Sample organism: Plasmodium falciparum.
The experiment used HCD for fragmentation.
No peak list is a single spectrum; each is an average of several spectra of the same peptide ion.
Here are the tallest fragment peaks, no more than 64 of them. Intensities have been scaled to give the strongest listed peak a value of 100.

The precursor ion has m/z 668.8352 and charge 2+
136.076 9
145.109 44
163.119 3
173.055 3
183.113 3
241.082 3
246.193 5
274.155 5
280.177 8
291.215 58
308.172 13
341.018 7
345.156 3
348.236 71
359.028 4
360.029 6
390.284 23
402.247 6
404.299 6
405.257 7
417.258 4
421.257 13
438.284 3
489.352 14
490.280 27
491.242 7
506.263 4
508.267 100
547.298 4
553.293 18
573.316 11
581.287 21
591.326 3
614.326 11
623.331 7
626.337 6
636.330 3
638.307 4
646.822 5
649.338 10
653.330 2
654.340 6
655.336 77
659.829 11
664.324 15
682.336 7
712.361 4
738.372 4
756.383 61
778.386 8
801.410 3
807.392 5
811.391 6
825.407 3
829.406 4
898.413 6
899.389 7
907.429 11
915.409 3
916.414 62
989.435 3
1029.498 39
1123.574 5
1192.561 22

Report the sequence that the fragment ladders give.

Given a precursor m/z of 668.8352 and a charge of 2+, the neutral mass equals 1335.656 Da.

From a start of water plus a proton (19.018), the y ions read from the C-terminal end:
y1 291.215: +272.197 = K(+144.10)
y2 348.236: +57.021 = G
y? 508.267: +160.031 = a gap consistent with C + G
y? 655.336: +147.069 = F
y? 756.383: +101.047 = T
y? 916.414: +160.031 = a gap consistent with C + G
y? 1029.498: +113.084 = L/I
Remainder from the last y ion to MH+: 307.17 = Y with the terminal +144.10

b series, read from the N-terminus, starting from a proton (1.007):
b1 308.172: +307.165 = Y with the terminal +144.10
b2 421.257: +113.085 = L/I
b? 581.287: +160.030 = a gap consistent with C + G
b? 682.336: +101.049 = T
b? 829.406: +147.070 = F
b? 989.435: +160.029 = a gap consistent with C + G
What is left from the last b ion to MH+ less water: 329.22 = a gap consistent with G + K(+144.10)

Putting the steps together: [iTRAQ4plex]-YL[160.030]TF[160.029]GK[iTRAQ4plex]. This is not a full sequence. Leu and Ile weigh the same, so both are written L.

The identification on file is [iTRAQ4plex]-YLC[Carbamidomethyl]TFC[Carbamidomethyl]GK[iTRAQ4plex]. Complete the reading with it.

160.030: C[Carbamidomethyl], 160.031 by calculation
160.029: C[Carbamidomethyl], 160.031 by calculation
Calculated mass 1335.656 Da; observed 1335.656 Da.

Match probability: 0.99
Peak labels: [(136.08, "imm. Y"), (145.11, "whole tag"), (280.18, "a(1)"), (291.22, "y(1)"), (308.17, "b(1)"), (348.24, "y(2)"), (421.26, "b(2)"), (491.24, "y(3)-NH3"), (508.27, "y(3)"), (553.29, "a(3)"), (581.29, "b(3)"), (638.31, "y(4)-NH3"), (654.34, "a(4)"), (655.34, "y(4)"), (659.83, "precursor-H2O(2+)"), (664.32, "b(4)-H2O"), (682.34, "b(4)"), (738.37, "y(5)-H2O"), (756.38, "y(5)"), (801.41, "a(5)"), (811.39, "b(5)-H2O"), (829.41, "b(5)"), (899.39, "y(6)-NH3"), (916.41, "y(6)"), (989.44, "b(6)"), (1029.50, "y(7)")]